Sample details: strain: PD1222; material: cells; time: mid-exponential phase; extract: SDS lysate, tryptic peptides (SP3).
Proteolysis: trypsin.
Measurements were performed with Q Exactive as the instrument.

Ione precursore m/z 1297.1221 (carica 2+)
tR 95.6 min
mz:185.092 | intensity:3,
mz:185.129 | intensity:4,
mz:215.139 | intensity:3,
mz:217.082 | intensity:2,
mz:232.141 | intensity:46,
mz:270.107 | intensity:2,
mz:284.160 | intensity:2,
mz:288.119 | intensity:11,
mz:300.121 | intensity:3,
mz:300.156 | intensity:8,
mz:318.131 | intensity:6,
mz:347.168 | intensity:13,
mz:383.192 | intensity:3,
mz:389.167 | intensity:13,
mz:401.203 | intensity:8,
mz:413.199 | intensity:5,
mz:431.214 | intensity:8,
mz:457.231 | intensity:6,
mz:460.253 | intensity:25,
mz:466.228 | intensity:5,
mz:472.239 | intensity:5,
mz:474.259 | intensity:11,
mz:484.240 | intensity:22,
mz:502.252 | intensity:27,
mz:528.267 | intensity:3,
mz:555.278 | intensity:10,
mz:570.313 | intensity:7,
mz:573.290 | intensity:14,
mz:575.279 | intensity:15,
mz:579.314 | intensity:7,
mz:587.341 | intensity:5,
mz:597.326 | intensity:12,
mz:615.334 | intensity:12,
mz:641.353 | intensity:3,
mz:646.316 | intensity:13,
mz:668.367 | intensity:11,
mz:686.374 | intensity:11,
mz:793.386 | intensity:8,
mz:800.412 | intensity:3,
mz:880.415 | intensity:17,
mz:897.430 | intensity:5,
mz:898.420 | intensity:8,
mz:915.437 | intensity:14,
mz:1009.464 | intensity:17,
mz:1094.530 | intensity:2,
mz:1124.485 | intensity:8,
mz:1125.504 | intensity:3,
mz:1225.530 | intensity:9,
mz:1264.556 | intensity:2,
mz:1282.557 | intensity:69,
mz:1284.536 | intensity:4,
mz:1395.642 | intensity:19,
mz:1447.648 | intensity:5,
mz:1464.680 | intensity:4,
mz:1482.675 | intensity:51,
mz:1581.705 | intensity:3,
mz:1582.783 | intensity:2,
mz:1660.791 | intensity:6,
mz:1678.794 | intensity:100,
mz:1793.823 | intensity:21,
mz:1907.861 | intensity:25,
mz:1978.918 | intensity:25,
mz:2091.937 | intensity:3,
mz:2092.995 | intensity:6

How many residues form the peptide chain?
Residue count: 25.

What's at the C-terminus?
Arginine (R).

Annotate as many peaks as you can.
232.141 → y2
347.168 → y3
460.253 → y4
575.279 → y5
646.316 → y6
793.386 → y7
880.415 → y8
1009.464 → y9
1124.485 → y10
1225.530 → y11
1282.557 → y12
1395.642 → y13
1482.675 → y14
1678.794 → y16
1793.823 → y17
1907.861 → y18
1978.918 → y19
215.139 → b2
431.214 → b4
502.252 → b5
615.334 → b6
686.374 → b7
800.412 → b8
915.437 → b9
1264.556 → y12-H2O
1660.791 → y16-H2O
413.199 → b4-H2O
484.240 → b5-H2O
597.326 → b6-H2O
668.367 → b7-H2O
898.420 → b9-NH3
1094.530 → b11-NH3
474.259 → a5
587.341 → a6
185.129 → int(AL)
217.082 → int(TD)
270.107 → int(TDA-H2O)
284.160 → int(PVS)
288.119 → int(TDA)
300.121 → int(TTD-H2O)
300.156 → int(DAL)
318.131 → int(TTD)
389.167 → int(TTDA)
401.203 → int(TDAL)

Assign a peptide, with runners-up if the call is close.
LTTDALANDPVSLGTDESFADLDGR
Chance of being right: 0.99
Competing matches: none in contention

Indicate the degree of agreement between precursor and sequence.
Computed m/z 1297.1168, giving +4.1 ppm error.

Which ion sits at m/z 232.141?
m/z 232.141 corresponds to y2, i.e. the last 2 residues (GR), charge 1+.